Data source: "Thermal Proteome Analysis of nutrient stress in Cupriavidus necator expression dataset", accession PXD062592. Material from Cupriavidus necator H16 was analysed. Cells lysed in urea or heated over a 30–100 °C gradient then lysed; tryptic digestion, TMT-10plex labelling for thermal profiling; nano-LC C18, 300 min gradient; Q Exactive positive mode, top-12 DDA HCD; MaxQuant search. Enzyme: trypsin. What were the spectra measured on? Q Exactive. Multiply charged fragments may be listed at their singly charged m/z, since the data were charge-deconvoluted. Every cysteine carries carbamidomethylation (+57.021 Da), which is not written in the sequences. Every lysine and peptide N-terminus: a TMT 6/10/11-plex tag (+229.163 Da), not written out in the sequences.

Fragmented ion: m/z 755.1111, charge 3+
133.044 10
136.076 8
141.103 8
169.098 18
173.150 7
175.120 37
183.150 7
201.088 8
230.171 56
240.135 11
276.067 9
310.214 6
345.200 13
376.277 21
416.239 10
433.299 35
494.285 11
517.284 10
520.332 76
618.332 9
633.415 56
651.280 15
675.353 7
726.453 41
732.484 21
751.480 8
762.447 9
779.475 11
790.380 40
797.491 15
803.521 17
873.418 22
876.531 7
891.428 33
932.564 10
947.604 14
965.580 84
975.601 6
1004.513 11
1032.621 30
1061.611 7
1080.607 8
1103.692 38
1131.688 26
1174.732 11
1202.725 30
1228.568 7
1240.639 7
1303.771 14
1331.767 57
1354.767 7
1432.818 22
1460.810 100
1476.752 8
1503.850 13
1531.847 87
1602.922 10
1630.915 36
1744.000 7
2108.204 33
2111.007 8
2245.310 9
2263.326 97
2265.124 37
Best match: QRPPAPVGVAEEAVISGK [0.99]
PTMs: only the fixed ones | Molecular formula: C95[13C]8H173N25[15N]2O29 | Theoretical neutral mass: 2262.3102 Da | Share of listed intensity explained: 64% | Backbone bonds with an ion: 13 of 17 | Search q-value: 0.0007 | Taxon: Cupriavidus necator | Observed mass: 2262.311 Da | Termini: one end was not made by the enzyme | Stretches of unproven order: Q1-A5
Labelled peaks:
PA-28 internal: 141.103
PA internal: 169.098
AE internal: 201.088
intact tag: 230.171
y1: 376.277
y2: 433.299
y3: 520.332
y4: 633.415
y5: 732.484
a5: 751.480
b5-17: 762.447
b5: 779.475
y6: 803.521
b6: 876.531
y7: 932.564
a7: 947.604
b7: 975.601
b8: 1032.621
y8: 1061.611
a9: 1103.692
b9: 1131.688
a10: 1174.732
b10: 1202.725
a11: 1303.771
b11: 1331.767
a12: 1432.818
b12: 1460.810
a13: 1503.850
b13: 1531.847
a14: 1602.922
b14: 1630.915
b15: 1744.000
precursor: 2263.326